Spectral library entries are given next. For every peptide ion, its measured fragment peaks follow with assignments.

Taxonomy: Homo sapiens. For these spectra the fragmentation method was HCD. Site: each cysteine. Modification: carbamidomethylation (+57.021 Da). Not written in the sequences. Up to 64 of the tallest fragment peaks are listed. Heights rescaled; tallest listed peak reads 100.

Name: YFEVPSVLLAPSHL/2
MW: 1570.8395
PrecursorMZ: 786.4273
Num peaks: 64
102.06 4 imm. E
104.05 5
110.07 11 imm. H
120.08 43 imm. F
129.10 4
133.04 9
136.08 44 imm. Y
167.08 4 PS-H2O internal
173.13 4
175.12 15
183.11 9
185.09 5 PS internal
189.07 4
201.12 12 EV-CO internal
222.59 5
228.13 5
229.12 4 EV internal
246.13 4
266.15 8
269.16 18 y(2)
274.12 4
277.12 17 FE internal
283.14 100 a(2)
286.15 5
303.18 7
311.14 89 b(2)
322.15 5 PSH internal
356.19 5 y(3)
357.16 5
366.18 5
376.19 8 FEV internal
397.24 11 PSVL internal
402.25 12
412.19 7 a(3)
435.24 8 y(4)-H2O
440.18 70 b(3)
453.25 79 y(4)
501.32 14
506.27 5 y(5)-H2O
510.33 7 PSVLL internal
511.26 4 a(4)
517.31 4 y(10) 2+
524.28 32 y(5)
539.25 4 b(4)
563.35 5
581.37 12 PSVLLA internal
602.36 23
637.37 12 y(6)
664.26 5
715.45 19
750.45 12 y(7)
849.52 4 y(8)
875.47 34
902.51 6
920.52 4
936.55 5 y(9)
988.56 8
1015.59 4 y(10)-H2O
1033.60 56 y(10)
1054.40 7
1075.59 7
1132.66 6 y(11)
1189.63 6
1261.71 5 y(12)
Chance of being right: 99%

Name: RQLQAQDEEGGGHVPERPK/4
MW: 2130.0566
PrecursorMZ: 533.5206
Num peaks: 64
110.07 7 imm. H
129.07 7
143.12 7
167.05 5
183.08 5
187.07 6 EG internal
200.10 9 QA internal
201.12 7
217.08 5 DE-CO internal
225.04 10
239.09 24
244.17 6 y(2)
245.08 7 DE internal
255.15 6 b(4)-NH3 2+
263.66 16 b(4) 2+
272.17 5
279.04 7
285.17 15 b(2)
295.01 5
295.10 5
299.06 8
299.18 9 b(5) 2+
309.13 8 GGGH internal
364.02 5
370.25 11 a(3)
383.20 5 PER internal
398.25 33 b(3)
400.27 5 y(3)
408.20 8
410.19 31
415.28 22
451.69 6
460.20 10
498.26 8
517.28 29 y(10) 2+
526.31 55 b(4)
537.24 5
566.26 41
569.35 12 a(5)
572.80 12 y(11)-H2O 2+
580.32 6 b(5)-NH3
581.80 25 y(11) 2+
582.31 15
597.35 33 b(5)
606.27 7
614.79 80
626.36 100 y(5)
634.27 5
637.31 11 y(12)-H2O 2+
637.82 8
646.32 20 y(12) 2+
663.27 6
682.24 9
694.83 7
703.84 40
707.82 7
714.82 15
725.42 26
751.33 10
759.35 13 y(14)-NH3 2+
781.31 9
785.86 5
803.39 8 y(15) 2+
840.43 10 b(7)
Chance of being right: 99%

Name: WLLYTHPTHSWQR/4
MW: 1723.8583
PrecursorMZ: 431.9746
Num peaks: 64
110.07 45 imm. H
130.07 12
132.08 32
136.08 23 imm. Y
144.08 5
159.09 59 imm. W
170.06 100
175.12 9 y(1)
187.09 6
195.09 8
198.13 4
199.18 30 LL-CO internal
200.14 9
208.95 18
210.95 23
211.12 5 TH-CO internal
222.09 4
227.16 5
227.18 9 LL internal
235.12 9 HP internal
239.12 22 TH internal
246.13 5
249.16 16 LY-CO internal
255.15 24
272.18 25 a(2)
277.16 5 LY internal
283.15 8
288.65 6 y(4) 2+
300.17 6 b(2)
303.18 17 y(2)
320.92 11
322.92 8
348.18 5 y(5)-H2O 2+
350.18 4 y(8) 3+
357.18 15 y(5) 2+
358.15 5
361.03 5
369.20 4
384.16 8
390.68 5
402.18 13 YTH internal
407.70 6 y(6) 2+
423.21 7
423.47 6
427.72 21 p-NH3 4+
427.97 15 p-NH3 4+ isotope
438.21 10 y(10) 3+
447.23 9 y(7)-H2O 2+
452.65 5
456.23 46 y(7) 2+
469.91 4
475.91 8 y(11) 3+
489.26 18 y(3)
509.19 6
515.76 13 y(8)-H2O 2+
524.76 22 y(8) 2+
575.28 21 y(9) 2+
576.29 39 y(4)
647.81 11 y(10)-H2O 2+
656.82 51 y(10) 2+
713.36 34 y(5)
814.40 11 y(6)
893.44 7 y(7)-H2O
911.45 84 y(7)
Chance of being right: 99%